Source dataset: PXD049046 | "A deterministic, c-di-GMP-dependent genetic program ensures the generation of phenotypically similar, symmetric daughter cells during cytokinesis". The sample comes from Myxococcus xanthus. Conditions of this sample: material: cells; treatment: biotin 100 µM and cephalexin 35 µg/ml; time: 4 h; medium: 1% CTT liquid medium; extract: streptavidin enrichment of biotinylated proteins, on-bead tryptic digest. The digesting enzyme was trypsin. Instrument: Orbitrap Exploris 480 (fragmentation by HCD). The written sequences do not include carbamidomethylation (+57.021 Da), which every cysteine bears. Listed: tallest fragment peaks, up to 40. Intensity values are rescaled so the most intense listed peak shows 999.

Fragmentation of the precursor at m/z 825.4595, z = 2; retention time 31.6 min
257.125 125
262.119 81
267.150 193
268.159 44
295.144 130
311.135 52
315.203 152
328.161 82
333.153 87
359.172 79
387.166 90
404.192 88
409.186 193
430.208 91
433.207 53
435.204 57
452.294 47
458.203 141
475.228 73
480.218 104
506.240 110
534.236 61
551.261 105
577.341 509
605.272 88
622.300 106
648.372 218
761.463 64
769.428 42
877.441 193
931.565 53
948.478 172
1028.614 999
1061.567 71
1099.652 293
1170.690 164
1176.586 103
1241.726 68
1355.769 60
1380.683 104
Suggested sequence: FFNAAAPGLIAPGYLK, firm, 99%
Modified residues: none
Mass error: +4.1 ppm
Bonds covered: 8 of 15
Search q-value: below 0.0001
Source protein: DUF2169 domain-containing protein (BHS09_35790, A0AAE6G6K7)
Measured neutral mass: 1648.904 Da
Order not shown by the fragments: G8-L9, A11-K16
Matched peaks: {"257.125": "NAA internal", "262.119": "FN internal", "267.150": "a2", "295.144": "b2", "328.161": "NAAA internal", "333.153": "FNA internal", "404.192": "FNAA internal", "409.186": "b3", "534.236": "b5-NH3", "551.261": "b5", "605.272": "b6-NH3", "622.300": "b6", "648.372": "y6", "761.463": "y7", "931.565": "y9", "1028.614": "y10", "1099.652": "y11", "1170.690": "y12", "1241.726": "y13", "1355.769": "y14"}
Further peaks fit a co-eluting peptide: GVIGFDLAGAEASFPAK/2 at m/z 825.43, with y3 315.203, y9 877.441, y10 948.478, y11 1061.567, y12 1176.586, y14 1380.683